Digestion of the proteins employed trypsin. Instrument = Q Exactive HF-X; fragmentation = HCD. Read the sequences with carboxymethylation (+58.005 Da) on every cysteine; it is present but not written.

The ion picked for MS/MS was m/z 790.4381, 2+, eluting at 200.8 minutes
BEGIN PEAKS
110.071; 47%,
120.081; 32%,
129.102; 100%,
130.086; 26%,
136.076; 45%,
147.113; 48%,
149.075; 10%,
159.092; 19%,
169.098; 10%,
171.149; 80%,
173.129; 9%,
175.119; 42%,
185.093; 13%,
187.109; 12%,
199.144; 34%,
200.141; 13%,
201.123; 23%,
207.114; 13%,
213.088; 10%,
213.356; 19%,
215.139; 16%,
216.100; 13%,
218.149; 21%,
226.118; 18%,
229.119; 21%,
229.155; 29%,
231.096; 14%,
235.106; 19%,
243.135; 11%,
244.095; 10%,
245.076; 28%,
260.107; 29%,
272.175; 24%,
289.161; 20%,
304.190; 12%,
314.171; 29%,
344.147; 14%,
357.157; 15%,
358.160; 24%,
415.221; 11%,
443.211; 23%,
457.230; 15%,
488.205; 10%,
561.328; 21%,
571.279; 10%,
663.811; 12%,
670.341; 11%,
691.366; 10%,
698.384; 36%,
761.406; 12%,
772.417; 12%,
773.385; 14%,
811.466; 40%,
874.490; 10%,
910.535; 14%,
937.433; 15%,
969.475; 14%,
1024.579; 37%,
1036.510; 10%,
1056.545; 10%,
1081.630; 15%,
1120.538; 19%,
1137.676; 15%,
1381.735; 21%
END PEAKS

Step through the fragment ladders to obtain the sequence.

Precursor m/z 790.4381 at 2+ works out to 1578.862 Da neutral mass.

Start at 19.018 (water plus a proton) and follow the y series from the C-terminus:
y1 147.113: +128.095 = K
y2 218.149: +71.036 = A
y 561.328: +343.179 = a gap, not read here
y 698.384: +137.056 = H
y 811.466: +113.082 = L/I
y 910.535: +99.069 = V
y 1024.579: +114.044 = N
y 1137.676: +113.097 = L/I
y 1381.735: +244.059 = perhaps D + E (order unknown)
From the final y ion to the whole peptide (MH+): 198.13 = tentatively V + V

b ions in order from the N-terminus, measured from a proton (1.007):
b2 199.144: +198.137 = tentatively V + V
b3 314.171: +115.027 = D
b4 443.211: +129.040 = E
b6 670.341: +227.130 = perhaps A + R, or L/I + N, or Q + V (order unknown)

Putting the steps together: <gap 198.137>DELNVLH<gap 343.179>AK. This is not a full sequence. I and L are not distinguished.

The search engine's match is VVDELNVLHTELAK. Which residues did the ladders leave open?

VV accounts for the 198.137 gap (calc. 198.137).
TEL accounts for the 343.179 gap (calc. 343.174).
The whole peptide comes to 1578.862 Da, against 1578.862 measured.

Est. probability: 0.99
Peak assignments: imm H 110.071 | y_1-H2O 129.102 | y_1-NH3 130.086 | y_1 147.113 | a_2 171.149 | b_2 199.144 | y_2-NH3 201.123 | y_2 218.149 | b_3 314.171 | internal VDE 344.147 | internal DEL 358.160 | a_4 415.221 | b_4 443.211 | internal VDEL 457.230 | y_5 561.328 | b_6 670.341 | y_12++ 691.366 | y_6 698.384 | y_7 811.466 | y_8 910.535 | y_9 1024.579 | y_10 1137.676 | y_12 1381.735